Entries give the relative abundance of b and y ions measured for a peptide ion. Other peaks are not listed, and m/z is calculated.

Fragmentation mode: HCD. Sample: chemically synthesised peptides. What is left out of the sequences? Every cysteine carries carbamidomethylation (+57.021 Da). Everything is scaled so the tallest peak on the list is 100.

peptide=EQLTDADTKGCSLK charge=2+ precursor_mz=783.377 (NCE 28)
147.113	27	y1
258.108	95	b2
260.197	9	y2
347.229	8	y3
371.193	29	b3
472.240	9	b4
490.247	9	y9++
507.260	4	y4
547.761	12	y10++
564.281	39	y5
587.267	8	b5
598.285	35	y11++
654.827	77	y12++
658.304	4	b6
692.376	17	y6
718.856	16	y13++
773.331	7	b7
793.424	52	y7
874.379	4	b8
908.451	44	y8
979.488	57	y9
1094.515	67	y10
1195.562	100	y11
1308.646	56	y12
1419.642	3	b13

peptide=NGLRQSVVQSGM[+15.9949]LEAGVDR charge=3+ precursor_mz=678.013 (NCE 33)
175.119	44	y1
290.146	10	y2
328.677	4	b6++
378.212	10	b7++
389.214	4	y3
427.746	4	b8++
446.236	31	y4
491.775	6	b9++
517.273	75	y5
535.291	3	b10++
637.320	4	b12++
639.311	10	y12++
646.315	75	y6
656.347	24	b6
755.416	100	b7
759.400	69	y7
854.484	82	b8
906.435	12	y8
963.456	21	y9
982.543	36	b9
1050.488	39	y10
1126.596	11	b11
1178.547	11	y11
1273.632	4	b12

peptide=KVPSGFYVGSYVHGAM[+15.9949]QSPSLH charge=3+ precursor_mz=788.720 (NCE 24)
156.077	38	y1
228.171	27	b2
269.161	4	y2
453.246	6	y4
540.278	2	y5
540.748	10	y10++
711.364	6	b13++
743.841	10	y14++
775.394	2	b15++
793.375	8	y15++
874.907	6	y16++
943.430	8	y9
948.441	2	y17++
956.457	4	b18++
976.952	6	y18++
1020.468	8	y19++
1048.499	4	b20++
1068.994	100	y20++
1080.489	4	y10
1105.041	8	b21++
1118.528	4	y21++
1284.662	2	b12

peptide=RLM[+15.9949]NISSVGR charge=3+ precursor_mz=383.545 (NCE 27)
175.119	12	y1
209.118	12	b3++
232.140	11	y2
266.139	4	b4++
270.192	9	b2
331.209	11	y3
366.197	7	b6++
366.704	1	y7++
417.228	22	b3
418.241	45	y4
505.273	100	y5
531.271	73	b4
618.357	2	y6
644.355	6	b5
732.400	2	y7
818.419	1	b7

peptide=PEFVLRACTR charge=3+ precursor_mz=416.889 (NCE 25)
175.119	2	y1
227.103	13	b2
332.171	1	y5++
374.171	2	b3
388.713	5	y6++
438.248	12	y7++
507.234	2	y4
511.782	100	y8++
576.303	93	y9++

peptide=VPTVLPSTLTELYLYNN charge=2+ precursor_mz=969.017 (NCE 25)
247.104	100	y2
397.245	21	b4
410.167	78	y3
510.329	67	b5
523.251	34	y4
686.314	33	y5
908.545	27	b9
1138.635	43	b11
1251.719	71	b12
1414.783	63	b13
1527.867	49	b14

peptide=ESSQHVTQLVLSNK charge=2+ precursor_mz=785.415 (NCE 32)
147.113	34	y1
217.082	8	b2
261.156	58	y2
348.188	100	y3
385.177	3	b7++
432.173	7	b4
449.207	13	b8++
461.272	80	y4
505.749	26	b9++
555.283	5	b10++
560.340	26	y5
569.231	39	b5
569.833	29	y10++
633.862	4	y11++
668.300	51	b6
673.424	13	y6
677.378	9	y12++
720.894	20	y13++
769.348	16	b7
801.483	11	y7
897.406	33	b8
902.531	72	y8
1001.599	42	y9
1010.490	63	b9
1109.559	53	b10
1138.658	38	y10
1222.643	18	b11
1266.716	3	y11
1309.675	5	b12
1423.718	3	b13

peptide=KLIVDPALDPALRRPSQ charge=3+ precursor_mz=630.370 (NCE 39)
147.076	2	y1
242.186	4	b2
331.161	2	y3
355.270	4	b3
454.339	2	b4
462.772	100	y8++
487.262	2	y4
569.366	2	b5
660.873	40	y12++
718.386	2	y13++
767.920	2	y14++
824.462	3	y15++
881.005	1	y16++
924.537	3	y8

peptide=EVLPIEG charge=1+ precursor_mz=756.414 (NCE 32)
205.082	9	y2
229.118	27	b2
318.166	11	y3
342.202	4	b3
415.219	100	y4
439.255	6	b4
528.303	15	y5
552.339	1	b5

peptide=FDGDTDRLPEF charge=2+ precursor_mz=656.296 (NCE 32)
166.086	35	y1
263.103	54	b2
295.129	4	y2
320.124	12	b3
392.182	44	y3
404.167	2	b7++
435.151	9	b4
460.709	2	b8++
505.266	4	y4
536.199	1	b5
661.367	20	y5
776.394	21	y6
807.327	41	b7
877.441	55	y7
920.411	30	b8
992.468	15	y8
1017.464	1	b9
1049.490	100	y9
1146.506	21	b10
1164.517	52	y10

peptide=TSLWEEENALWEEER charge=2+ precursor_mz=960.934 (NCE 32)
175.119	21	y1
189.087	18	b2
302.171	16	b3
304.162	29	y2
433.204	25	y3
488.250	17	b4
562.247	47	y4
617.293	10	b5
746.336	6	b6
748.326	79	y5
810.352	2	y12++
861.410	52	y6
875.378	3	b7
932.447	38	y7
989.421	1	b8
1046.490	56	y8
1060.458	9	b9
1173.542	1	b10
1175.533	60	y9
1304.575	93	y10
1433.618	100	y11
1619.697	42	y12
1732.781	3	y13

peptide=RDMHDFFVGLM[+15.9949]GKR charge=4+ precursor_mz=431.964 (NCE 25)
175.119	11	y1
180.621	3	y3++
254.139	14	y4++
270.621	47	b4++
272.135	42	b2
303.214	4	y2
310.681	7	y5++
328.134	100	b5++
339.192	27	y6++
350.160	1	b8+++
357.532	2	y9+++
360.235	49	y3
388.726	37	y7++
401.669	56	b6++
403.176	34	b3
441.561	8	y11+++
455.874	1	b11+++
462.260	39	y8++
475.203	55	b7++
485.241	28	y12+++
507.271	40	y4
523.583	1	y13+++
524.737	16	b8++
535.794	36	y9++
540.235	10	b4
553.248	99	b9++
593.308	35	y10++
609.790	7	b10++
620.355	6	y5
655.262	17	b5
661.837	3	y11++
677.376	31	y6
776.445	12	y7
802.330	6	b6
923.513	2	y8
949.398	4	b7
1105.488	4	b9